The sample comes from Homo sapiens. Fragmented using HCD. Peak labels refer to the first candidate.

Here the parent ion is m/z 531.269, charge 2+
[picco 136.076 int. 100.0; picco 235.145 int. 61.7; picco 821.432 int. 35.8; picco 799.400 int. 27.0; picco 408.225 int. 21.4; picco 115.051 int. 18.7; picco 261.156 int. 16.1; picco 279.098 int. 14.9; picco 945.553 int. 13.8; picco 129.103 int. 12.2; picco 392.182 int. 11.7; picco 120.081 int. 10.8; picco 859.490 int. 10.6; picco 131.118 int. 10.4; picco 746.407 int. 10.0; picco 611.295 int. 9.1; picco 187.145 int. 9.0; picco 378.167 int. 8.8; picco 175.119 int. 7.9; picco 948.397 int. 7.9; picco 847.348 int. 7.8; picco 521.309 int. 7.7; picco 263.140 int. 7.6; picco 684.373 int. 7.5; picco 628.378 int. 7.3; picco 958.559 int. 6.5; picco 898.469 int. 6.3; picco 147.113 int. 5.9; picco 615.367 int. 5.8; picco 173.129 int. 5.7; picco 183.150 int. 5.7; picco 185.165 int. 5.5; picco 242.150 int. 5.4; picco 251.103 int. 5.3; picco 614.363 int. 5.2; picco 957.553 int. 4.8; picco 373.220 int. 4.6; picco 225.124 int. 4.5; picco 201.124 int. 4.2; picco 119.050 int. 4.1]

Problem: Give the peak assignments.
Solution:
120.081 → immonium F
129.103 → y1-H2O
136.076 → immonium Y
147.113 → y1
235.145 → a2
251.103 → DY-CO internal
261.156 → y2
263.140 → b2
279.098 → DY internal
378.167 → b3
392.182 → DYI internal
408.225 → y3
521.309 → y4
684.373 → y5
799.400 → y6
898.469 → y7

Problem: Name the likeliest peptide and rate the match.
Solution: YVDYIFNK, probability 99%